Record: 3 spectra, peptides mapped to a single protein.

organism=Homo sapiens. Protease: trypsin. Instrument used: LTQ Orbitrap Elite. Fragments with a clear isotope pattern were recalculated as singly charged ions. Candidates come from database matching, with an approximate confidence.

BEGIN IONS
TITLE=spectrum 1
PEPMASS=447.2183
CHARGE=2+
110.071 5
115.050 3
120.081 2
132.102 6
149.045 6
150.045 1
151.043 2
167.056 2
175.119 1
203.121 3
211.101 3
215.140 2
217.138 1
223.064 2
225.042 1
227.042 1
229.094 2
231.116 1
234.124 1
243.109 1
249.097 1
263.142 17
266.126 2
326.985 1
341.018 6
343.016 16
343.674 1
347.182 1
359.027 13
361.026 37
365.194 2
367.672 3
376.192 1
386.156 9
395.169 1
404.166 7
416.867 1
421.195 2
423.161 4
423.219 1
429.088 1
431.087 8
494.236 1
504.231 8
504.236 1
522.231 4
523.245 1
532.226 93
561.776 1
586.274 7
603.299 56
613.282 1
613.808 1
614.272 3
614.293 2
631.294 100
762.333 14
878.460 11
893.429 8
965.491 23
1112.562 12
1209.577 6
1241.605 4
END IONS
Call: HEHQVML [90%]
Marked peaks: imm. H = 110.071; y1 = 132.102; int VM-CO = 203.121; int VM = 231.116; b2-H2O = 249.097; y2 = 263.142; int HQ = 266.126; int HQV = 365.194; b3-H2O = 386.156; int EHQ = 395.169; b3 = 404.166; int EHQV = 494.236; a4 = 504.231; b4 = 532.226; a5 = 603.299; b5-H2O = 613.282; b5-NH3 = 614.272; b5 = 631.294; b6 = 762.333; precursor = 893.429

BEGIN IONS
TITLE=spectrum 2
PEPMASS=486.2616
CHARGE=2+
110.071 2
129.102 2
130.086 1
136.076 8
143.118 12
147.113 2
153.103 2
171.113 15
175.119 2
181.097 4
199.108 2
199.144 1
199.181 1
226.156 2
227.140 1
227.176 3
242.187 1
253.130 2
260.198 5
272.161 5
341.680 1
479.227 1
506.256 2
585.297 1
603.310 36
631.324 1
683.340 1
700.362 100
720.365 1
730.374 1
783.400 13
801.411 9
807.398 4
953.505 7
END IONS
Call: GLTPPTTER [99%]
Marked peaks: a2 = 143.118; b2-H2O = 153.103; b2 = 171.113; y1 = 175.119; int TP-H2O = 181.097; int TP = 199.108; b3 = 272.161; y6-H2O++ = 341.680; y4 = 506.256; y5-H2O = 585.297; y5 = 603.310; y6-NH3 = 683.340; y6 = 700.362; y7-H2O = 783.400; y7 = 801.411

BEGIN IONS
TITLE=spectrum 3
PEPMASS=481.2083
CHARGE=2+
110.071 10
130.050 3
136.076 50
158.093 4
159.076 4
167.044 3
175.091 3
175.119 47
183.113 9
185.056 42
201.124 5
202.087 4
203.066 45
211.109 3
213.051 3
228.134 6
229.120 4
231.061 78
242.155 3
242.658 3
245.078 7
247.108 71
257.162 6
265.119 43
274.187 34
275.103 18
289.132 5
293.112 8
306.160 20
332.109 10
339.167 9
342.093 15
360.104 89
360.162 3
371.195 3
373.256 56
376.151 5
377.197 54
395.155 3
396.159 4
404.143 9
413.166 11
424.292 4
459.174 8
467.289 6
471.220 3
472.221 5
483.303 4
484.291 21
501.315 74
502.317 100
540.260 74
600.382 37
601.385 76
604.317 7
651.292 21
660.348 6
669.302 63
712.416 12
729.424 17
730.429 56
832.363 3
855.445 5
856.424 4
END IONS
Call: EYEYAMR [99%]
Marked peaks: imm. Y = 136.076; y1-NH3 = 158.093; y1 = 175.119; a2 = 265.119; b2-H2O = 275.103; y2-NH3 = 289.132; b2 = 293.112; y2 = 306.160; y3 = 377.197; b3-H2O = 404.143; y4 = 540.260; y5-H2O = 651.292; y5 = 669.302; y6 = 832.363

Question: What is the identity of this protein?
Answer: Non-POU domain-containing octamer-binding protein (NONO, Q15233).

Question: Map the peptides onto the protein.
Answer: EYEYAMR (264-270), HEHQVML (305-311), GLTPPTTER (426-434).

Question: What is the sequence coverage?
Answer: Together they cover 23 out of 471 residues (5%).